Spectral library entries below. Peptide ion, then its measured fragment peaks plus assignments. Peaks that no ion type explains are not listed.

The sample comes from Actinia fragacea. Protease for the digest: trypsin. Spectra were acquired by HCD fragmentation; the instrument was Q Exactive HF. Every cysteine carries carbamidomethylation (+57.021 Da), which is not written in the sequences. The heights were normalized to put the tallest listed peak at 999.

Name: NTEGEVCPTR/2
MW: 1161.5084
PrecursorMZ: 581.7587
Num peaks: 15
102.055 176 immonium E
133.043 106 immonium C(cam)
175.118 274 y1
188.102 351 a2
198.086 128 b2-H2O
216.097 423 b2
231.096 122 internal TE
327.128 98 b3-H2O
373.217 299 y3
533.246 391 y4
632.315 323 y5
761.355 157 y6
818.378 999 y7
929.410 101 y8-H2O
947.420 725 y8
P(correct): 0.99

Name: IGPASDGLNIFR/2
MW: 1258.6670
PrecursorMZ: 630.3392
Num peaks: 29
120.080 75 immonium F
127.086 148 internal GP-CO
141.101 244 internal PA-CO
155.081 223 internal GP
169.096 247 internal PA
171.112 62 b2
175.118 92 y1
226.117 161 internal GPA
256.128 55 internal PAS
268.164 85 b3
313.148 36 internal GPAS
322.185 109 y2
371.154 93 internal PASD
428.175 45 internal PASDG
435.268 54 y3
536.279 128 y10-H2O^2+
545.284 497 y10^2+
549.311 122 y4
564.790 68 y11-H2O^2+
573.795 103 y11^2+
662.394 55 y5
719.414 508 y6
834.442 370 y7
903.459 67 y8-H2O
921.473 999 y8
974.499 61 y9-H2O
992.509 594 y9
1089.563 135 y10
1146.584 235 y11
P(correct): 0.99

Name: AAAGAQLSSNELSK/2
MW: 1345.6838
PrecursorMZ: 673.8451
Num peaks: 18
101.071 289 immonium Q
115.086 193 a2
129.102 722 y1-H2O
130.086 295 y1-NH3
143.081 643 b2
147.112 749 y1
200.102 465 internal AAG
234.144 253 y2
257.123 246 internal GAQ
271.139 432 b4
314.182 209 a5
342.176 225 b5
677.341 222 y6
764.374 999 y7
877.458 742 y8
988.489 291 y9-NH3
1005.517 372 y9
1133.573 320 y11
P(correct): 0.99

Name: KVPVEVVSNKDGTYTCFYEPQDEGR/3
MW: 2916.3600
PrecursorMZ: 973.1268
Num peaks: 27
136.076 93 immonium Y
169.134 284 internal VP-CO
175.119 90 y1
197.129 201 internal VP
228.171 123 b2
232.141 96 y2
326.171 322 internal PVE
351.165 96 y6^2+
361.182 220 y3
425.239 246 internal VPVE
524.309 193 internal PVEVV
701.321 999 y6
830.362 385 y7
993.421 353 y8
1083.953 101 y18^2+
1084.456 246 y18^2+ M+1
1133.491 176 y19^2+
1140.495 231 y9
1183.023 114 y20^2+
1247.545 137 y21^2+
1248.042 296 y21^2+ M+1
1300.525 185 y10
1337.097 153 y23-NH3^2+
1345.605 599 y23^2+
1401.573 199 y11
1722.704 79 y14
1837.740 85 y15
P(correct): 0.99

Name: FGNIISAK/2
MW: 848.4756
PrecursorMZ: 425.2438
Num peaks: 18
120.080 999 immonium F
129.102 234 y1-H2O
130.086 67 y1-NH3
147.112 150 y1
177.101 468 a2
200.139 49 y2-H2O
201.122 54 y2-NH3
205.096 394 b2
218.149 42 y2
228.134 44 internal NI
285.154 52 internal GNI
287.170 263 y3-H2O
305.180 136 y3
319.139 48 b3
418.264 96 y4
531.349 41 y5
685.387 34 y7-NH3
702.410 212 y7
P(correct): 0.99